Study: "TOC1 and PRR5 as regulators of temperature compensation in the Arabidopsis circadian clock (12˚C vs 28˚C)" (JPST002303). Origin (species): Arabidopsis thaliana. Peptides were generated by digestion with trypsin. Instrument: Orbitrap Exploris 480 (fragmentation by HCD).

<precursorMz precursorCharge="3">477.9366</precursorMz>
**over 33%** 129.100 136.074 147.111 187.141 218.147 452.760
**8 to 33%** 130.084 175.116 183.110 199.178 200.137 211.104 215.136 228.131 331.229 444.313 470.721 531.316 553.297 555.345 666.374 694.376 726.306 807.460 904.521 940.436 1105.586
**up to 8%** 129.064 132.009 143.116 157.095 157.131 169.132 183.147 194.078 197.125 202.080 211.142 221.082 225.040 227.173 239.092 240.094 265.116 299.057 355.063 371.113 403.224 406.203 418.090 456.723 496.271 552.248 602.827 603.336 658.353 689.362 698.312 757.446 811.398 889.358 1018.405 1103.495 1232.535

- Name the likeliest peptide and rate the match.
  VQVGGSPLYKVER
Match confidence: 99%
Alternatives: -

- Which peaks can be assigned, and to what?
  m/z 136.07: imm(Y)
m/z 452.76: y7++
m/z 228.13: b2+
m/z 694.38: y5+
m/z 553.30: y10++
m/z 531.32: y4+
m/z 211.10: b2-NH3+
m/z 200.14: a2+
m/z 175.12: y1+
m/z 1105.59: y10+
m/z 807.46: y6+
m/z 602.83: y11++
m/z 403.22: y3+
m/z 496.27: y8++
m/z 202.08: int. GGS

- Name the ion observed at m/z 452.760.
  m/z 452.760 is assigned as y7++, that is, the last 7 residues (PLYKVER), charge 2+.

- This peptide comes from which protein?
  non-specific serine/threonine protein kinase (AT9943_LOCUS10940, A0A7G2EPX0), residues 301 to 313 (other genes whose proteins hold it: 1).

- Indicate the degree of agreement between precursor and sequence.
  Since the calculated m/z is 477.9367, the error works out to -0.1 ppm.

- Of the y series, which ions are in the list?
  y1, y3, y4, y5, y6, y7, y8, y10 and y11.